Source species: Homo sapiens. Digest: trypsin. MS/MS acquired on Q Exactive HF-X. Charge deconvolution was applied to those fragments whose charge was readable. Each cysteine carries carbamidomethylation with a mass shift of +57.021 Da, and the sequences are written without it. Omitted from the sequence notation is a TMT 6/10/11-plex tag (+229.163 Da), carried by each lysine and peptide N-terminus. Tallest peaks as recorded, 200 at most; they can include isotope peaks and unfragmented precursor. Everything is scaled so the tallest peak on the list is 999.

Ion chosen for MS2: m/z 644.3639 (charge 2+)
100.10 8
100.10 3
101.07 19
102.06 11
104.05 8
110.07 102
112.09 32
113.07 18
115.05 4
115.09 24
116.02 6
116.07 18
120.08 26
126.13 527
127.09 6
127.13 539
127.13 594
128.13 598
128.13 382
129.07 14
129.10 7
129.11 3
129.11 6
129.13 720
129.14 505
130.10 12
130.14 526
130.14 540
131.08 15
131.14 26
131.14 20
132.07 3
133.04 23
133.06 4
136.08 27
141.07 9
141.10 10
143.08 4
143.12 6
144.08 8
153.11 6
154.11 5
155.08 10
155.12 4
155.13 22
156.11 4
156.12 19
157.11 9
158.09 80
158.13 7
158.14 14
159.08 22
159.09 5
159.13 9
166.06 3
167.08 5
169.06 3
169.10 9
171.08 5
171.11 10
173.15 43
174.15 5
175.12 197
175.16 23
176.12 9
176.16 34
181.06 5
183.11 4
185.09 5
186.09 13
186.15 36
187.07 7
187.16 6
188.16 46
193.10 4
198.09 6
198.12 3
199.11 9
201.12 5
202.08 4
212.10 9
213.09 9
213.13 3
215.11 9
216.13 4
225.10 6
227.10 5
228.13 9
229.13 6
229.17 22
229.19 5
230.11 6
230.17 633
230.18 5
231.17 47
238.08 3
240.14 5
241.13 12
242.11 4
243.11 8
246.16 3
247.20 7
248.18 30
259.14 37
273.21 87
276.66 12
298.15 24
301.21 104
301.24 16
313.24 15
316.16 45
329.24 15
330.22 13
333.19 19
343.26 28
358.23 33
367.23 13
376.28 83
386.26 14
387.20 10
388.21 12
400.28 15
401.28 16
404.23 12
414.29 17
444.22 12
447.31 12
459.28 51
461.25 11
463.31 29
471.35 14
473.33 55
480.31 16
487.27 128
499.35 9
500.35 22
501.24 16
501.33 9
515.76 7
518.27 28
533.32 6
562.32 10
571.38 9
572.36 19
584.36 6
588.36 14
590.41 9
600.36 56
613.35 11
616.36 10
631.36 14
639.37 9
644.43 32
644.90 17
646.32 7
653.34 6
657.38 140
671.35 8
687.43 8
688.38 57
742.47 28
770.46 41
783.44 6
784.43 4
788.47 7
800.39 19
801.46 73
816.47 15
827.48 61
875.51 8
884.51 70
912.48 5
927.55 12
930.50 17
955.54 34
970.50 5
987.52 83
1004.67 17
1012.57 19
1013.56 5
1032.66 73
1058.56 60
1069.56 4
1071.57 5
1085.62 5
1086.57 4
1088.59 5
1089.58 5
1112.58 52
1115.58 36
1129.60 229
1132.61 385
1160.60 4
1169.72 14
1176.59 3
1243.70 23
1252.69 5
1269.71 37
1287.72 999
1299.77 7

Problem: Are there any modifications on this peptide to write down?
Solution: No, none.

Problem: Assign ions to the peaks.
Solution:
175.12,y1
333.19,y3
404.23,y4
461.25,y5
518.27,y6
631.36,y7
688.38,y8
801.46,y9
930.50,y10
987.52,y11
301.21,b1
358.23,b2
487.27,b3
600.36,b4
657.38,b5
770.46,b6
827.48,b7
884.51,b8
955.54,b9
1012.57,b10
157.11,y1-H2O
158.09,y1-NH3
259.14,y2-NH3
316.16,y3-NH3
387.20,y4-NH3
444.22,y5-NH3
501.24,y6-NH3
613.35,y7-H2O
671.35,y8-NH3
784.43,y9-NH3
970.50,y11-NH3
639.37,b5-H2O
273.21,a1
459.28,a3
572.36,a4
742.47,a6
927.55,a9
1287.72,parent
186.09,int(GGA)
212.10,int(AGT-H2O)
228.13,int(GLG)
230.11,int(AGT)
243.11,int(GGAG)
102.06,immonium E
112.09,immonium R-NH3
129.11,immonium R
230.17,tag ion
126.13,reporter
127.13,reporter
127.13,reporter
128.13,reporter
128.13,reporter
129.13,reporter
129.14,reporter
130.14,reporter
130.14,reporter
131.14,reporter
131.14,reporter
176.12,y1 13C
231.17,tag ion 13C

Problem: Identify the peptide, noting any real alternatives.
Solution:
1) AGELGLGGAGTR | high

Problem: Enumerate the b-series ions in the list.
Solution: b1, b2, b3, b4, b5, b6, b7, b8, b9 and b10.

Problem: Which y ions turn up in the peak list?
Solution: y1, y3, y4, y5, y6, y7, y8, y9, y10 and y11.